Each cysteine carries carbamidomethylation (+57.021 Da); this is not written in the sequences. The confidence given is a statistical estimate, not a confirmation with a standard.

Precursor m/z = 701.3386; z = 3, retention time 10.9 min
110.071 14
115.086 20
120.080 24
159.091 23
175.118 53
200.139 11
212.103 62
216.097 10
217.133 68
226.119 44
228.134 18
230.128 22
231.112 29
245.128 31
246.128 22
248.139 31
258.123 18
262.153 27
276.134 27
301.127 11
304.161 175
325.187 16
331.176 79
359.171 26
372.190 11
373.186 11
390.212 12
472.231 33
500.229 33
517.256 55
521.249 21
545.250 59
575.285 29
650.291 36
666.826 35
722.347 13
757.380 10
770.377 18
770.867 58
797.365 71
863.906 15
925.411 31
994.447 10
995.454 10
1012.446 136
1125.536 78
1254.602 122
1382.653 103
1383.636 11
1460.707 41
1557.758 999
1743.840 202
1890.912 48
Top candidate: GGPFWPQVTLNSQDRDER [0.90]
Chemical formula: C91H136N28O30
Monoisotopic mass: 2100.9977 Da
Precursor error: -1.8 ppm
Bonds covered: 8 of 17
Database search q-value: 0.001
Observed mass: 2100.994 Da
Residues whose order the peaks leave open: G1-P3, V8-D14, R15-D16
Peak identities: 120.080 imm. F, 159.091 imm. W, 175.118 y1, 200.139 internal QV-CO, 212.103 b3, 216.097 internal SQ, 217.133 internal PF-CO, 226.119 internal PQ, 228.134 internal QV, 245.128 internal PF, 304.161 y2, 325.187 internal PQV, 331.176 a4, 359.171 b4, 517.256 a5, 545.250 b5, 575.285 y4, 666.826 y11^2, 722.347 y12-NH3^2, 770.867 y13-NH3^2, 863.906 y14-NH3^2, 1460.707 y12, 1557.758 y13, 1743.840 y14, 1890.912 y15

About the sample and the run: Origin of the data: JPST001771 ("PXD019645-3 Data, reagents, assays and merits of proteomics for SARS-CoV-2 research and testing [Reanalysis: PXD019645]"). Recorded for this sample: material: cells. Digest: trypsin. The experiment used Orbitrap Fusion Lumos as its mass spectrometer.